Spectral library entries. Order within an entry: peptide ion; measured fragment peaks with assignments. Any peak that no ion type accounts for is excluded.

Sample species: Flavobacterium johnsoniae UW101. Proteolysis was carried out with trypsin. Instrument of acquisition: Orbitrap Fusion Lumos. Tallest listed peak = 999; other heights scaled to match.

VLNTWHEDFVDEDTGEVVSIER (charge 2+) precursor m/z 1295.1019
175.118 569 y1
428.250 479 b4
504.278 433 y4
603.347 369 y5
702.406 422 y6
888.470 334 y8
989.524 999 y9
1104.548 590 y10
1233.587 996 y11
1348.617 894 y12
1447.679 523 y13
1594.761 361 y14
1709.778 506 y15
1838.817 810 y16
1975.880 489 y17
How sure: 99%

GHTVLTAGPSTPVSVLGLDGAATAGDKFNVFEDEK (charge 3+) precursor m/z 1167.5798
167.092 177 a2
195.087 904 b2
258.143 316 y2-H2O
266.148 301 int. PVS-H2O
276.154 265 y2
278.123 641 b3-H2O
284.159 215 int. PVS
296.134 999 b3
377.191 647 b4-H2O
383.226 204 int. PVSV
391.180 238 y3
395.201 454 b4
490.274 215 b5-H2O
508.284 379 b5
520.221 167 y4
591.320 338 b6-H2O
609.331 183 b6
662.357 456 b7-H2O
667.288 537 y5
680.367 360 b7
719.377 246 b8-H2O
737.388 398 b8
880.400 330 y7
1004.505 375 b11-H2O
1022.516 291 b11
1027.461 315 y8
1155.555 423 y9
1327.599 421 y11
1398.635 295 y12
1499.681 306 y13
1698.772 370 y16
1813.798 190 y17
1983.896 216 y19
How sure: 99%

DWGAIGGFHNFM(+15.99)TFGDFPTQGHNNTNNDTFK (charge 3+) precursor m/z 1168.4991
252.108 151 int. HN
274.117 427 a2
294.180 276 y2
302.112 271 b2
315.144 98 int. WGA
359.133 999 b3
395.227 259 y3
399.175 142 int. FHN
430.170 440 b4
510.253 109 y4
624.295 121 y5
738.337 169 y6
794.355 165 y14²⁺
839.382 176 y7
941.419 129 b9
953.423 205 y8
1050.443 147 y9-NH3
1055.456 160 b10
1067.466 406 y9
1174.534 92 a11
1202.527 119 b11
1204.527 176 y10
1244.519 143 y11-NH3
1261.540 304 y11
1341.551 91 y23-H2O²⁺
1372.577 109 y12-NH3
1389.592 98 y12
1570.683 133 y14-NH3
1587.697 166 y14
1705.726 105 b16-CH4SO
How sure: 99%

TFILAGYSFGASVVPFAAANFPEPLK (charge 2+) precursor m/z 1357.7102
221.127 118 a2
249.122 359 b2
316.165 100 int. PFA
344.196 92 b3-H2O
357.248 493 y3
362.206 339 b3
387.202 107 int. PFAA
415.234 116 int. VPFA
458.237 144 int. PFAAA
583.342 631 y5
585.337 170 b6-H2O
603.345 99 b6
730.406 247 y6
844.450 205 y7
915.491 181 y8
986.526 137 y9
1057.566 104 y10
1301.679 999 y12
1400.747 242 y13
1499.807 106 y14
1586.845 133 y15
1714.916 96 y17
1715.910 118 y17 M+1
How sure: 95%

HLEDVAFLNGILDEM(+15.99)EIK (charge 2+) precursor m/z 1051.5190
223.154 779 a2
251.149 999 b2
259.072 65 int. EM(+15.99)-H2O
260.195 118 y2
277.083 108 int. EM(+15.99)
358.159 136 int. LED
362.181 409 b3-H2O
371.227 117 y3-H2O
380.191 100 b3
472.275 144 y4-CH4SO
477.207 77 b4-H2O
495.217 486 b4
536.273 142 y4
566.290 145 a5
594.287 251 b5
601.316 167 y5-CH4SO
637.325 80 a6
665.321 395 b6
716.344 112 y6-CH4SO
784.391 77 a7
812.389 329 b7
829.425 158 y7-CH4SO
893.427 79 y7
925.465 101 b8
999.531 101 y9-CH4SO
1063.526 86 y9
1096.537 235 b10
1113.570 177 y10-CH4SO
1226.654 141 y11-CH4SO
1373.730 144 y12-CH4SO
1437.729 97 b13
1438.735 111 b13 M+1
How sure: 99%